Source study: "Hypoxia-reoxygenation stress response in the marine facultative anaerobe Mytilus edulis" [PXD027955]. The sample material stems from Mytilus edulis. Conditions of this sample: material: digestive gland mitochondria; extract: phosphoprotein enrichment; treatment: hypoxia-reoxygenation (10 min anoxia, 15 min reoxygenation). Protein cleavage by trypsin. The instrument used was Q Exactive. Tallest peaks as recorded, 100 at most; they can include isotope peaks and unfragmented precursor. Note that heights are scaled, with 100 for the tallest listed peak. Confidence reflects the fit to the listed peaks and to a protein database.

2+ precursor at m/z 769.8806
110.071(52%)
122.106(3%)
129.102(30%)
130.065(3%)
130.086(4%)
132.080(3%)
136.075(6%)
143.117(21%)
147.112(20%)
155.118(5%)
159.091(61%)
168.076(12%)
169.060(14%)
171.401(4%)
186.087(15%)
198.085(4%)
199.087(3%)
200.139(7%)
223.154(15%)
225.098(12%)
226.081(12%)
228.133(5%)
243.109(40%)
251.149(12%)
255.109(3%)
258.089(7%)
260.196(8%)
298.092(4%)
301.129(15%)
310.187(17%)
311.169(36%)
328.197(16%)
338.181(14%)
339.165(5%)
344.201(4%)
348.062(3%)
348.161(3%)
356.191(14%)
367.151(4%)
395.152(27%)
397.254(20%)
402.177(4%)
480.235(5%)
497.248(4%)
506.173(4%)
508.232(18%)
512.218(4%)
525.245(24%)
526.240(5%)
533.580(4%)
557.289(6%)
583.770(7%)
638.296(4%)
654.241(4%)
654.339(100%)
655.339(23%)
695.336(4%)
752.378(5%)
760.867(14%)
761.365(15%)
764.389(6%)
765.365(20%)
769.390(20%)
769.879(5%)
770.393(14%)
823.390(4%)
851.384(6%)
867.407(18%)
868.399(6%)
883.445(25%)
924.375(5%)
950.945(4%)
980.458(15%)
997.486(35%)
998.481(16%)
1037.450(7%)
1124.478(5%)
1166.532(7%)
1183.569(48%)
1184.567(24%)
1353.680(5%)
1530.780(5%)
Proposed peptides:
#1 QGGIWNTQPC(+57.02)HIK [0.99]
PTMs: carbamidomethylation on C10
Molecular formula: C67H103N21O19S
Calculated monoisotopic mass: 1537.7460 Da
Intensity explained: 78%
Cleavages seen: 10 of 12
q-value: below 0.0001
Protein match: LMAN2 (MEDL_34638, A0A8S3SWR3)
Location: 78-90
Observed mass: 1537.747 Da
Order taken from the database: Q1-G2, T7-Q8
Ion assignments: 147.112 [y1], 260.196 [y2], 397.254 [y3], 557.289 [y4], 654.339 [y5], 883.445 [y7], 997.486 [y8], 1183.569 [y9], 1353.680 [y11], 186.087 [b2], 243.109 [b3], 356.191 [b4], 129.102 [y1-H2O], 130.086 [y1-NH3], 765.365 [y6-NH3], 980.458 [y8-NH3], 1166.532 [y9-NH3], 583.770 [y9-NH3 2+], 168.076 [b2-H2O], 169.060 [b2-NH3], 225.098 [b3-H2O], 226.081 [b3-NH3], 338.181 [b4-H2O], 339.165 [b4-NH3], 525.245 [b5-NH3], 638.296 [b6-H2O], 867.407 [b8-H2O], 868.399 [b8-NH3], 1124.478 [b10-H2O], 328.197 [a4], 760.867 [precursor-H2O 2+], 761.365 [precursor-NH3 2+], 769.879 [precursor 2+], 223.154 [int. HI-CO], 228.133 [int. GGI], 251.149 [int. HI], 258.089 [int. PC(+57.02)], 301.129 [int. WN], 395.152 [int. PC(+57.02)H], 402.177 [int. WNT], 508.232 [int. PC(+57.02)HI], 110.071 [immonium H], 159.091 [immonium W], 655.339 [y5 13C], 998.481 [y8 13C], 1184.567 [y9 13C]